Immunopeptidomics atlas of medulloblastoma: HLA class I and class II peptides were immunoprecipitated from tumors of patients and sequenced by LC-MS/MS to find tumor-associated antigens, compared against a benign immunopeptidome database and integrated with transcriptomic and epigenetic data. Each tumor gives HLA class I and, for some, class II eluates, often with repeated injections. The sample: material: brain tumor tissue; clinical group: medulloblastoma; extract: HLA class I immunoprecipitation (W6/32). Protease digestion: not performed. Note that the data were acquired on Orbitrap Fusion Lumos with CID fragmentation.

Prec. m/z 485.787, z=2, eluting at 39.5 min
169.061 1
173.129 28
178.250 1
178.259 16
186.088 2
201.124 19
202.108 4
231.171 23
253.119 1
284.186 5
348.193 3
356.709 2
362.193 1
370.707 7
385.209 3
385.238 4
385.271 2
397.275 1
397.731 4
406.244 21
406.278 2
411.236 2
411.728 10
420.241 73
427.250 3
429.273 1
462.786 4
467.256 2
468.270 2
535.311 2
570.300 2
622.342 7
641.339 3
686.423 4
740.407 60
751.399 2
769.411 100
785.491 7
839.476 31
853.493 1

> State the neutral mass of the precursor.
Evaluating 2 × (m/z − 1.00728) gives 969.559 Da.

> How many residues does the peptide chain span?
Length: 9 residues.

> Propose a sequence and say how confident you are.
GQVERAVVI
P(correct): 0.95

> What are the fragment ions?
169.061 is b2-NH3 | 186.088 is b2 | 231.171 is y2 | 362.193 is b7-NH3²⁺ | 370.707 is b7²⁺ | 411.236 is b8-H2O²⁺ | 411.728 is b8-NH3²⁺ | 420.241 is b8²⁺ | 570.300 is b5 | 641.339 is b6 | 686.423 is y6 | 740.407 is b7 | 785.491 is y7 | 839.476 is b8

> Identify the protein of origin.
Non-POU domain-containing octamer-binding protein (NONO, Q15233), residues 172 to 180.

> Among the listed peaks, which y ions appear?
y2, y6 and y7.

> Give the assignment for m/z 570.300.
The peak at m/z 570.300 is assigned to b5, which represents the first 5 residues (GQVER), charge 1+.